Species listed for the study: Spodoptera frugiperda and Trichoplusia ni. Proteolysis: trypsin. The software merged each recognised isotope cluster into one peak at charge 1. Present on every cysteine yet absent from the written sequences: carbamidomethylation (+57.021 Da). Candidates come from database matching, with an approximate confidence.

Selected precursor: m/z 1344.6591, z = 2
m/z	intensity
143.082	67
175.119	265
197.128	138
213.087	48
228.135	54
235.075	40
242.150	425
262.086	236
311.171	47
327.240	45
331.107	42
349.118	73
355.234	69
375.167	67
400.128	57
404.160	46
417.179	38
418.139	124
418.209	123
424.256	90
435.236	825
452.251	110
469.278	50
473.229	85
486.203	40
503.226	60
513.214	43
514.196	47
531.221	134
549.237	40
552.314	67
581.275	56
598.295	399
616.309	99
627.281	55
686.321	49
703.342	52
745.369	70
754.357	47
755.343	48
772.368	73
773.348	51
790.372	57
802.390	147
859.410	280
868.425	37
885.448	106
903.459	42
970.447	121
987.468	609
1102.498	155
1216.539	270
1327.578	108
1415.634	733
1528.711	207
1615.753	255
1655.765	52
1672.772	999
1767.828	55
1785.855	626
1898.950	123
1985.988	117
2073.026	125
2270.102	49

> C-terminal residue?
R (arginine).

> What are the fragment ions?
m/z 143.082: b2
m/z 175.119: y1
m/z 228.135: int(IN)
m/z 235.075: int(M(ox)S)
m/z 242.150: b3
m/z 262.086: int(NM(ox))
m/z 327.240: a4
m/z 331.107: int(NM(ox)S-H2O)
m/z 349.118: int(NM(ox)S)
m/z 355.234: b4
m/z 375.167: int(INM(ox))
m/z 418.209: y3-NH3
m/z 435.236: y3
m/z 452.251: b5-NH3
m/z 469.278: b5
m/z 552.314: b6-CH4SO
m/z 581.275: y4-NH3
m/z 598.295: y4
m/z 616.309: b6
m/z 686.321: b7-NH3
m/z 703.342: b7
m/z 745.369: y5
m/z 772.368: b8-H2O
m/z 773.348: b8-NH3
m/z 790.372: b8
m/z 802.390: y6
m/z 859.410: y7
m/z 885.448: b9-H2O
m/z 903.459: b9
m/z 970.447: y8-NH3
m/z 987.468: y8
m/z 1102.498: y9
m/z 1216.539: y10
m/z 1327.578: y11-NH3
m/z 1415.634: y12
m/z 1528.711: y13
m/z 1615.753: y14
m/z 1655.765: y15-NH3
m/z 1672.772: y15
m/z 1767.828: y16-H2O
m/z 1785.855: y16
m/z 1898.950: y17
m/z 1985.988: y18
m/z 2073.026: y19

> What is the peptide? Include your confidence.
AAVINM(ox)SSILGSIAQNDQGGFYPYR [very high]

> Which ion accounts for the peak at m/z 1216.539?
The identity of the m/z 1216.539 peak is y10: the last 10 residues (NDQGGFYPYR), charge 1+.

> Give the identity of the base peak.
At m/z 1672.772: y15, corresponding to the last 15 residues (GSIAQNDQGGFYPYR), charge 1+.

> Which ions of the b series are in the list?
b2, b3, b4, b5, b6, b7, b8 and b9.

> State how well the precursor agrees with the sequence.
m/z calculated: 1344.6580. Resulting error: +0.9 ppm.